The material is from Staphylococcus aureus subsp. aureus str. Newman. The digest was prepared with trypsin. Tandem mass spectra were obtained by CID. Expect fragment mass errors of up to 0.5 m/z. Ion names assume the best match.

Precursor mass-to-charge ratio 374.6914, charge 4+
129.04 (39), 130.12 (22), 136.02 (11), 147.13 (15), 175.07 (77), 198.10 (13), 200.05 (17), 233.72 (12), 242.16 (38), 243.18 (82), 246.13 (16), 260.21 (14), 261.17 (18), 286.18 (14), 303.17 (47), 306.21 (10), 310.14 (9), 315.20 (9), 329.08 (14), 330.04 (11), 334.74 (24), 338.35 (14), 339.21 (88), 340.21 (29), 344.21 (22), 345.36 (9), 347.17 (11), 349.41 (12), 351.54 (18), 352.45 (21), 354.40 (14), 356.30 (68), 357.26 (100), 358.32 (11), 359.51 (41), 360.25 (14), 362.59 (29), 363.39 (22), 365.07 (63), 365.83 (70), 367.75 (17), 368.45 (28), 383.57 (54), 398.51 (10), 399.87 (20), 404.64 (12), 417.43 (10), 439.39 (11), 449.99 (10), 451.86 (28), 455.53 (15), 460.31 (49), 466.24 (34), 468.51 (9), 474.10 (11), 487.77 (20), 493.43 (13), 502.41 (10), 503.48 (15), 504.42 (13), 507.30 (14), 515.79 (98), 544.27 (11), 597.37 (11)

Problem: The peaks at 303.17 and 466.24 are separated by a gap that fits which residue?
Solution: The residue mass of tyrosine (Y) is 163.06, which matches the gap of 163.07.

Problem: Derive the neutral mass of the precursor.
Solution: Mass (neutral) 1494.736 Da, computed as (m/z − 1.00728) × 4.

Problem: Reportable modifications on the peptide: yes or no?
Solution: Modifications to report: none.

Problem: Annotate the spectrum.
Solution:
175.07: y1 +R
303.17: y2 +Q
466.24: y3 +Y
243.18: b2 +KN
451.86: b7++
515.79: b8++ +Q
597.37: b9++ +Y
286.18: y2-NH3
136.02: Imm-Y

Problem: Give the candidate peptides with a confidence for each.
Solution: KNPVHYYQYQR, secure

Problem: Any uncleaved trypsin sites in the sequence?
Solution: 1; cleavage was missed after K1.

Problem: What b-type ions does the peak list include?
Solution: b2, b7, b8 and b9.

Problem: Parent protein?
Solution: Peptide methionine sulfoxide reductase MsrA 2 (msrA2, P65445), residues 150 to 160.